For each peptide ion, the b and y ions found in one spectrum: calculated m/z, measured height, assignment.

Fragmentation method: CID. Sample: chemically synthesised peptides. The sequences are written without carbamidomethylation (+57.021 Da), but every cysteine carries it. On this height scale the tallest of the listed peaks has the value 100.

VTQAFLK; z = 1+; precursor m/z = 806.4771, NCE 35
(260.197, 11) = y2
(329.182, 24) = b3
(400.219, 55) = b4
(407.265, 82) = y3
(478.302, 58) = y4
(547.287, 90) = b5
(606.361, 44) = y5
(660.372, 100) = b6
(707.409, 26) = y6

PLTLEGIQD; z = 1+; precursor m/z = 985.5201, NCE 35
(312.192, 3) = b3
(425.276, 7) = b4
(554.318, 41) = b5
(561.251, 9) = y5
(611.340, 33) = b6
(674.336, 11) = y6
(724.424, 100) = b7
(775.383, 13) = y7
(852.483, 76) = b8
(888.467, 1) = y8

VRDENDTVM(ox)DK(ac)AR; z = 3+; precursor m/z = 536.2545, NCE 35
(175.119, 6) = y1
(186.106, 3) = b3++
(208.634, 2) = y3++
(246.156, 12) = y2
(266.148, 1) = y4++
(307.648, 5) = b5++
(339.666, 41) = y5++
(365.162, 3) = b6++
(371.204, 2) = b3
(389.200, 15) = y6++
(415.686, 15) = b7++
(416.262, 22) = y3
(439.724, 9) = y7++
(465.220, 48) = b8++
(497.237, 7) = y8++
(500.246, 8) = b4
(531.289, 34) = y4
(554.259, 1) = y9++
(596.251, 34) = b10++
(614.289, 6) = b5
(618.780, 4) = y10++
(676.293, 2) = y11++
(678.324, 100) = y5
(681.304, 16) = b11++
(716.822, 6) = b12++
(729.316, 6) = b6
(777.392, 12) = y6
(830.364, 18) = b7
(878.440, 1) = y7
(929.432, 10) = b8

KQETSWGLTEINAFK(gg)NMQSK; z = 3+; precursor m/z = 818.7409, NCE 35
(234.145, 5) = y2
(244.129, 1) = b4++
(247.126, 4) = y4++
(257.161, 4) = b2
(304.147, 1) = y5++
(362.203, 16) = y3
(380.685, 3) = b6++
(386.203, 9) = b3
(409.196, 6) = b7++
(425.216, 7) = y6++
(465.738, 2) = b8++
(487.251, 11) = b4
(493.244, 29) = y4
(498.750, 36) = y7++
(516.261, 19) = b9++
(534.269, 15) = y8++
(574.283, 27) = b5
(580.783, 14) = b10++
(591.290, 50) = y9++
(607.287, 88) = y5
(637.325, 14) = b11++
(647.832, 38) = y10++
(694.346, 20) = b12++
(712.354, 17) = y11++
(729.865, 74) = b13++
(760.362, 40) = b6
(762.877, 45) = y12++
(803.399, 31) = b14++
(847.930, 42) = y14++
(849.425, 87) = y6
(924.468, 62) = b15++
(930.468, 57) = b8
(940.970, 17) = y15++
(981.489, 28) = b16++
(984.486, 22) = y16++
(996.493, 100) = y7
(1031.516, 30) = b9
(1035.010, 32) = y17++
(1047.010, 61) = b17++
(1067.530, 51) = y8
(1099.531, 53) = y18++
(1111.039, 54) = b18++
(1154.555, 84) = b19++
(1160.558, 56) = b10
(1163.560, 84) = y19++
(1181.573, 83) = y9
(1273.642, 30) = b11
(1294.657, 24) = y10
(1387.685, 17) = b12
(1423.700, 4) = y11
(1458.722, 15) = b13
(1524.748, 3) = y12
(1605.791, 8) = b14

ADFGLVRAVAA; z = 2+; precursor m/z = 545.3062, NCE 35
(161.092, 8) = y2
(260.160, 2) = y3
(331.198, 3) = y4
(334.140, 3) = b3
(380.211, 2) = b7++
(391.161, 3) = b4
(415.730, 9) = b8++
(452.274, 21) = y9++
(465.264, 65) = b9++
(487.299, 27) = y5
(500.782, 100) = b10++
(504.245, 25) = b5
(509.788, 8) = y10++
(586.367, 29) = y6
(603.314, 11) = b6
(699.451, 5) = y7
(756.473, 11) = y8
(759.415, 11) = b7
(830.452, 13) = b8
(903.541, 4) = y9
(929.520, 98) = b9
(1000.557, 2) = b10

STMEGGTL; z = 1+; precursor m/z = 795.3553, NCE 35
(320.127, 2) = b3
(347.193, 2) = y4
(449.170, 36) = b4
(476.235, 42) = y5
(506.192, 14) = b5
(563.213, 28) = b6
(607.276, 52) = y6
(664.261, 100) = b7